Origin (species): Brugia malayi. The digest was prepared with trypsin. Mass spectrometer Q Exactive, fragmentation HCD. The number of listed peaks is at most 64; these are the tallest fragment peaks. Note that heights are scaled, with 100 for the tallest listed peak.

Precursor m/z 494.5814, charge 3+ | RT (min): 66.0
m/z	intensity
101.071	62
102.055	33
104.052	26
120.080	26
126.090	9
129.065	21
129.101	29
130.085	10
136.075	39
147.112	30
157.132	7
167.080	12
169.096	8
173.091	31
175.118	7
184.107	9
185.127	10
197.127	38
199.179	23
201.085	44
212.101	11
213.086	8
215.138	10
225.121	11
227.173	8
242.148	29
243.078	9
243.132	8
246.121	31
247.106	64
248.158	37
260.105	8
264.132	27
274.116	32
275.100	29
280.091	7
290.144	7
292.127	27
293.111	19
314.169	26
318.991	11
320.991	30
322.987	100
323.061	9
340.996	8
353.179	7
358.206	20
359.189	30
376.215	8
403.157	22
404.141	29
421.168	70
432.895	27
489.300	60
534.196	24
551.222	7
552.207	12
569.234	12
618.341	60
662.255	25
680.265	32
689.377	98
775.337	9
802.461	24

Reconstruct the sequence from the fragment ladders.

Precursor at m/z 494.5814 and 3+, hence neutral mass 1480.722 Da.

From a start of water plus a proton (19.018), the y ions read from the C-terminal end:
y1 147.112: +128.094 = K
y2 248.158: +101.046 = T
y3 376.215: +128.057 = Q
y4 489.300: +113.085 = L/I
y5 618.341: +129.041 = E
y6 689.377: +71.036 = A
y7 802.461: +113.084 = L/I
The gap from the last y ion to the whole peptide (MH+) is 679.27, which corresponds to a gap, not read here

b series read N-terminus first; origin at a proton (1.007):
b2 292.127: +291.120 = a gap consistent with Q + Y
b3 421.168: +129.041 = E
b4 552.207: +131.039 = M
b5 680.265: +128.058 = Q

From these steps alone: [gap 291.120]EMQLAELQTK. Mass does not tell L from I, so L stands for either.

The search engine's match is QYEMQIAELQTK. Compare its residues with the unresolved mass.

QY accounts for the 291.120 gap (calc. 291.122).
Peptide mass: 1480.723 Da (calculated).

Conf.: high, 99%
Peak annotations:
ion	m/z
a1	101.071
imm E	102.055
imm M	104.052
y1-18	129.101
y1-17	130.085
imm Y	136.075
y1	147.112
internal IA-28	157.132
internal AE-28	173.091
internal IA	185.127
internal AE	201.085
internal EL-28	215.138
internal EL-18	225.121
internal QI	242.148
internal EL	243.132
y2	248.158
internal MQ	260.105
a2	264.132
b2-18	274.116
b2-17	275.100
b2	292.127
internal YE	293.111
internal IAE	314.169
y3-18	358.206
y3-17	359.189
y3	376.215
b3-18	403.157
b3-17	404.141
b3	421.168
y4	489.300
b4-18	534.196
b4	552.207
y5	618.341
b5-18	662.255
b5	680.265
y6	689.377
b6-18	775.337
y7	802.461